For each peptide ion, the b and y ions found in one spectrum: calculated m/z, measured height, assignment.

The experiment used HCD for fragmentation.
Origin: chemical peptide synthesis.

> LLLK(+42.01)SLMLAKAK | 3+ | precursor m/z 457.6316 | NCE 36
x:147.113 y:28.00 assignment:y1+ / x:218.150 y:54.00 assignment:y2+ / x:227.175 y:68.02 assignment:b2+ / x:340.259 y:7.00 assignment:b3+
x:346.245 y:56.01 assignment:y3+ / x:417.282 y:89.99 assignment:y4+ / x:510.365 y:5.00 assignment:b4+ / x:516.318 y:21.00 assignment:y9++
x:530.366 y:81.01 assignment:y5+ / x:572.860 y:4.00 assignment:y10++ / x:597.397 y:14.00 assignment:b5+ / x:661.407 y:68.99 assignment:y6+
x:774.491 y:29.00 assignment:y7+ / x:861.523 y:100.00 assignment:y8+ / x:1031.628 y:29.00 assignment:y9+

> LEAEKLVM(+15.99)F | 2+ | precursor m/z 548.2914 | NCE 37
x:166.086 y:62.99 assignment:y1+ / x:243.134 y:100.00 assignment:b2+ / x:313.122 y:52.98 assignment:y2+ / x:314.171 y:13.00 assignment:b3+
x:412.190 y:16.00 assignment:y3+ / x:443.214 y:4.00 assignment:b4+ / x:525.274 y:9.00 assignment:y4+ / x:571.309 y:29.00 assignment:b5+
x:653.369 y:29.00 assignment:y5+ / x:684.393 y:15.00 assignment:b6+ / x:782.412 y:12.00 assignment:y6+ / x:783.461 y:12.00 assignment:b7+
x:853.449 y:46.00 assignment:y7+ / x:982.491 y:14.00 assignment:y8+

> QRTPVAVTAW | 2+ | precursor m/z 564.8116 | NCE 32
x:205.097 y:100.00 assignment:y1+ / x:276.134 y:42.99 assignment:y2+ / x:285.167 y:5.00 assignment:b2+ / x:291.672 y:5.00 assignment:b5++
x:327.190 y:21.00 assignment:b6++ / x:376.724 y:12.00 assignment:b7++ / x:377.182 y:6.00 assignment:y3+ / x:386.215 y:5.00 assignment:b3+
x:427.248 y:17.00 assignment:b8++ / x:547.287 y:1.00 assignment:y5+ / x:582.336 y:45.00 assignment:b5+ / x:653.373 y:96.00 assignment:b6+
x:752.441 y:75.98 assignment:b7+ / x:853.489 y:41.99 assignment:b8+ / x:924.526 y:60.99 assignment:b9+

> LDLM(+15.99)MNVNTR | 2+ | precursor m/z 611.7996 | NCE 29
x:175.119 y:7.00 assignment:y1+ / x:229.118 y:29.00 assignment:b2+ / x:276.167 y:9.00 assignment:y2+ / x:342.202 y:18.99 assignment:b3+
x:390.210 y:27.00 assignment:y3+ / x:441.202 y:18.01 assignment:y7++ / x:489.238 y:10.00 assignment:b4+ / x:489.278 y:11.00 assignment:y4+
x:497.744 y:32.01 assignment:y8++ / x:603.321 y:52.00 assignment:y5+ / x:620.278 y:3.00 assignment:b5+ / x:734.361 y:100.00 assignment:y6+
x:833.390 y:1.00 assignment:b7+ / x:881.397 y:42.99 assignment:y7+ / x:994.481 y:14.00 assignment:y8+ / x:1109.508 y:16.00 assignment:y9+

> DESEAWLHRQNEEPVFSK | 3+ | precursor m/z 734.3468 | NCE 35
x:147.113 y:42.99 assignment:y1+ / x:234.145 y:81.98 assignment:y2+ / x:245.077 y:100.00 assignment:b2+ / x:289.171 y:2.00 assignment:y5++
x:332.109 y:28.00 assignment:b3+ / x:381.213 y:75.00 assignment:y3+ / x:461.151 y:11.00 assignment:b4+ / x:480.282 y:5.00 assignment:y4+
x:532.189 y:13.00 assignment:b5+ / x:539.264 y:1.00 assignment:y9++ / x:562.760 y:3.00 assignment:b9++ / x:577.334 y:42.99 assignment:y5+
x:617.315 y:16.00 assignment:y10++ / x:626.789 y:6.00 assignment:b10++ / x:683.810 y:4.00 assignment:b11++ / x:685.844 y:32.01 assignment:y11++
x:706.377 y:6.00 assignment:y6+ / x:718.268 y:7.00 assignment:b6+ / x:742.386 y:27.00 assignment:y12++ / x:748.332 y:9.00 assignment:b12++
x:812.853 y:27.00 assignment:b13++ / x:831.352 y:4.00 assignment:b7+ / x:835.420 y:26.00 assignment:y7+ / x:861.379 y:14.00 assignment:b14++
x:870.944 y:23.00 assignment:y14++ / x:910.914 y:8.00 assignment:b15++ / x:935.466 y:8.00 assignment:y15++ / x:949.463 y:3.00 assignment:y8+
x:968.411 y:2.00 assignment:b8+ / x:978.982 y:17.00 assignment:y16++ / x:1077.521 y:2.00 assignment:y9+ / x:1233.622 y:3.00 assignment:y10+
x:1252.571 y:2.00 assignment:b10+ / x:1370.681 y:2.00 assignment:y11+

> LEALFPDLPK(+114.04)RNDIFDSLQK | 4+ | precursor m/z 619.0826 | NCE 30
x:147.113 y:6.00 assignment:y1+ / x:243.134 y:34.01 assignment:b2+ / x:275.171 y:4.00 assignment:y2+ / x:314.171 y:21.00 assignment:b3+
x:427.255 y:4.00 assignment:b4+ / x:475.287 y:9.00 assignment:y4+ / x:525.614 y:15.00 assignment:y12+++ / x:563.309 y:6.00 assignment:y13+++
x:574.324 y:7.00 assignment:b5+ / x:590.314 y:6.00 assignment:y5+ / x:618.323 y:3.00 assignment:y10++ / x:619.843 y:8.00 assignment:b10++
x:628.672 y:2.00 assignment:b15+++ / x:634.002 y:52.98 assignment:y15+++ / x:683.025 y:29.00 assignment:y16+++ / x:737.383 y:10.00 assignment:y6+
x:739.392 y:4.00 assignment:y11++ / x:786.403 y:6.00 assignment:b7+ / x:787.413 y:6.00 assignment:y19+++ / x:787.918 y:52.00 assignment:y12++
x:844.460 y:22.00 assignment:y13++ / x:850.467 y:4.00 assignment:y7+ / x:901.973 y:14.00 assignment:y14++ / x:942.504 y:7.00 assignment:b15++
x:950.500 y:100.00 assignment:y15++ / x:1024.034 y:16.00 assignment:y16++

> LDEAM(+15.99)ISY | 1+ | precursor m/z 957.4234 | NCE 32
x:182.081 y:3.00 assignment:y1+ / x:229.118 y:43.99 assignment:b2+ / x:269.113 y:10.00 assignment:y2+ / x:358.161 y:45.00 assignment:b3+
x:382.197 y:6.00 assignment:y3+ / x:429.198 y:100.00 assignment:b4+ / x:529.233 y:8.00 assignment:y4+ / x:576.233 y:75.98 assignment:b5+
x:689.317 y:8.00 assignment:b6+ / x:776.349 y:2.00 assignment:b7+

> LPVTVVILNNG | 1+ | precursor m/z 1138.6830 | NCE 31
x:211.144 y:6.00 assignment:b2+ / x:304.125 y:4.00 assignment:y3+ / x:310.213 y:8.00 assignment:b3+ / x:411.260 y:18.99 assignment:b4+
x:417.209 y:6.00 assignment:y4+ / x:510.329 y:49.00 assignment:b5+ / x:609.397 y:100.00 assignment:b6+ / x:722.481 y:37.99 assignment:b7+
x:949.608 y:4.00 assignment:b9+

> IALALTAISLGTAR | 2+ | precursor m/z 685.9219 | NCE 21
x:185.128 y:14.28 assignment:b2+ / x:246.156 y:5.36 assignment:y2+ / x:298.213 y:23.22 assignment:b3+ / x:347.204 y:16.08 assignment:y3+
x:369.250 y:55.37 assignment:b4+ / x:404.225 y:44.65 assignment:y4+ / x:482.334 y:37.50 assignment:b5+ / x:517.309 y:23.22 assignment:y5+
x:583.381 y:19.64 assignment:b6+ / x:593.861 y:14.28 assignment:y12++ / x:604.341 y:55.37 assignment:y6+ / x:654.419 y:35.72 assignment:b7+
x:717.425 y:64.31 assignment:y7+ / x:767.503 y:25.00 assignment:b8+ / x:788.462 y:53.56 assignment:y8+ / x:854.535 y:7.14 assignment:b9+
x:889.510 y:100.00 assignment:y9+ / x:1002.594 y:42.85 assignment:y10+ / x:1024.640 y:7.14 assignment:b11+ / x:1073.631 y:25.00 assignment:y11+
x:1186.715 y:10.71 assignment:y12+

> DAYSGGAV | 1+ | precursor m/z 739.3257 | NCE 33
x:118.086 y:25.00 assignment:y1+ / x:187.071 y:58.98 assignment:b2+ / x:189.123 y:46.00 assignment:y2+ / x:246.145 y:18.99 assignment:y3+
x:303.166 y:17.00 assignment:y4+ / x:350.135 y:100.00 assignment:b3+ / x:390.198 y:36.01 assignment:y5+ / x:437.167 y:37.99 assignment:b4+
x:494.188 y:6.00 assignment:b5+ / x:551.210 y:38.99 assignment:b6+ / x:553.262 y:14.00 assignment:y6+ / x:622.247 y:18.99 assignment:b7+

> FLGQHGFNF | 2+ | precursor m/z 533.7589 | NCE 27
x:166.086 y:54.00 assignment:y1+ / x:261.160 y:30.00 assignment:b2+ / x:280.129 y:15.00 assignment:y2+ / x:318.181 y:1.00 assignment:b3+
x:394.198 y:8.00 assignment:b7++ / x:403.683 y:1.00 assignment:y7++ / x:451.219 y:11.00 assignment:b8++ / x:583.299 y:7.00 assignment:b5+
x:621.278 y:14.00 assignment:y5+ / x:640.320 y:6.00 assignment:b6+ / x:787.389 y:32.01 assignment:b7+ / x:806.358 y:100.00 assignment:y7+
x:901.432 y:32.01 assignment:b8+ / x:919.442 y:22.00 assignment:y8+